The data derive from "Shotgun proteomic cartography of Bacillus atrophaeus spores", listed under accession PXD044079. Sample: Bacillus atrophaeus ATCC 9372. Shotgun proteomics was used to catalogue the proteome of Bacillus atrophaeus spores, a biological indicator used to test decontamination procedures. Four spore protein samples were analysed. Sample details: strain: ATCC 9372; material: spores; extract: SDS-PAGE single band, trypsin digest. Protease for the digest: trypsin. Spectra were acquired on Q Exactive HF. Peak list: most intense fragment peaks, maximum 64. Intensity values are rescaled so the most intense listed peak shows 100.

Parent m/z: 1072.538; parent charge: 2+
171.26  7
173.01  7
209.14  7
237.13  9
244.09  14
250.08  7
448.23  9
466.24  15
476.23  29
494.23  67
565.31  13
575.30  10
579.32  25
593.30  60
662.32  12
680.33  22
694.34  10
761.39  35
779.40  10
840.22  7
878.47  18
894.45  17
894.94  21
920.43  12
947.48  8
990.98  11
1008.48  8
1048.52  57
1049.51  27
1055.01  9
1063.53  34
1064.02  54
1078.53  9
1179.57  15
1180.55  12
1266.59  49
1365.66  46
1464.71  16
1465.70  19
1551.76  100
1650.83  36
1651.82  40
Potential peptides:
1. ENIHVSVVSMPAWDRFEK (99%)
Chemical formula: C96H146N26O28S; Monoisotopic mass: 2143.0521 Da; Intensity explained: 83%; Backbone bonds with an ion: 11 of 17; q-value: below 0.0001; Taxon: Bacillus atrophaeus; Order not shown by the fragments: E1-N2, P11-W13, R15-K18
Peak annotations: {"209.14": "int. HV-CO", "237.13": "int. HV", "244.09": "b2", "466.24": "a4", "476.23": "b4-H2O", "494.23": "b4", "565.31": "a5", "575.30": "b5-H2O", "579.32": "y4", "593.30": "b5", "662.32": "b6-H2O", "680.33": "b6", "694.34": "y5", "761.39": "b7-H2O", "779.40": "b7", "878.47": "b8", "894.45": "y15++", "947.48": "b9-H2O", "990.98": "b17-NH3++", "1048.52": "y8", "1063.53": "prec-H2O++", "1064.02": "prec-NH3++", "1078.53": "b10-H2O", "1179.57": "y9", "1266.59": "y10", "1365.66": "y11", "1464.71": "y12", "1465.70": "y12 13C", "1551.76": "y13", "1650.83": "y14"}